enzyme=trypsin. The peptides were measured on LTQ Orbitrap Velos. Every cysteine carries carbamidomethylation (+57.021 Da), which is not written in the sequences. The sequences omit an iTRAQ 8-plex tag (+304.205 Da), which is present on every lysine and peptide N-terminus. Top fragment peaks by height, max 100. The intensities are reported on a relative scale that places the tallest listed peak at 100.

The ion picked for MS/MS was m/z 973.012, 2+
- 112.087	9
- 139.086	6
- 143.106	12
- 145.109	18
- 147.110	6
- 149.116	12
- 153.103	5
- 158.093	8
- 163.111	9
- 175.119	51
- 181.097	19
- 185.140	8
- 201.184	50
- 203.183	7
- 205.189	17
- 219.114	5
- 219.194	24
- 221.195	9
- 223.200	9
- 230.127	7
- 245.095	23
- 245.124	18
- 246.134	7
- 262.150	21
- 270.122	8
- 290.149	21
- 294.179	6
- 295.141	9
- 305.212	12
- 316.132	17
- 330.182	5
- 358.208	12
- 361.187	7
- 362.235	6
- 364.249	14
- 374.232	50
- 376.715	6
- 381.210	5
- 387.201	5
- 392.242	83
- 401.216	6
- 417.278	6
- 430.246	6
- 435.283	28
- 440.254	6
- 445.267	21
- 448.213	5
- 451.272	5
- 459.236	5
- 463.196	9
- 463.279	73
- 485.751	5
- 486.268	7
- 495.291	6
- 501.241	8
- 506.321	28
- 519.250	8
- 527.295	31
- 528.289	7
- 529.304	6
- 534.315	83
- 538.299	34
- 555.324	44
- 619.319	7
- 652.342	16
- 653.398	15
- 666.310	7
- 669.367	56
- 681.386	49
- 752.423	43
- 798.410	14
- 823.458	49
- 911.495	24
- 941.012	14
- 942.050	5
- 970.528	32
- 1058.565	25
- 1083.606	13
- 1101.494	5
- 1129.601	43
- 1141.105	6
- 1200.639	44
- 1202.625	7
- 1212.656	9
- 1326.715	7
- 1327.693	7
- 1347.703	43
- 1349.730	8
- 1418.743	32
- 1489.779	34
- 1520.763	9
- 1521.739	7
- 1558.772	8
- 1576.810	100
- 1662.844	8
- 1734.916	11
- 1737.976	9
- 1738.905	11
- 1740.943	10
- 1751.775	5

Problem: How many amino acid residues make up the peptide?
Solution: It has 15 residues.

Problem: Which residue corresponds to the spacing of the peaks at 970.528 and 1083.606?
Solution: The distance between the peaks is 113.078, which fits the residue mass of leucine or isoleucine (L/I), 113.084.

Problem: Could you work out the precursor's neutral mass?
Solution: M = (m/z − 1.00728) × 2 = 1944.009 Da.

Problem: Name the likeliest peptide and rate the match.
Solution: SAAFAAFLENPM[+15.9949]ISR
Confidence: 0.99
Lower-ranked matches: none

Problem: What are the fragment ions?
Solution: R-NH3 immonium 112.087, y1-NH3 158.093, y1 175.119, y2-NH3 245.124, y2 262.150, internal-AAF 290.149, whole tag 305.212, y3-NH3 358.208, internal-AAFA 361.187, a1 364.249, b1 392.242, a2 435.283, b2-H2O 445.267, b2 463.279, a3 506.321, b3 534.315, y5-CH4SO 555.324, y5 619.319, y6-CH4SO 669.367, b4 681.386, b5 752.423, y7-CH4SO 798.410, b6 823.458, y8-CH4SO 911.495, prec-CH4SO^2 941.012, b7 970.528, y9-CH4SO 1058.565, b8 1083.606, y10-CH4SO 1129.601, y11-CH4SO 1200.639, b9 1212.656, b10 1326.715, y12-CH4SO 1347.703, y13-CH4SO 1418.743, y14-CH4SO 1489.779

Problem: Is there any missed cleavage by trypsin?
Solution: The peptide contains none.

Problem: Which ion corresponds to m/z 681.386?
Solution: At m/z 681.386 the ion is b4, which denotes the first 4 residues (SAAF), charge 1+.

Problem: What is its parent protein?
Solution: ATP synthase subunit O, mitochondrial (PTTT1_LOCUS46706, A0A8J9SHL9), residues 83 to 97.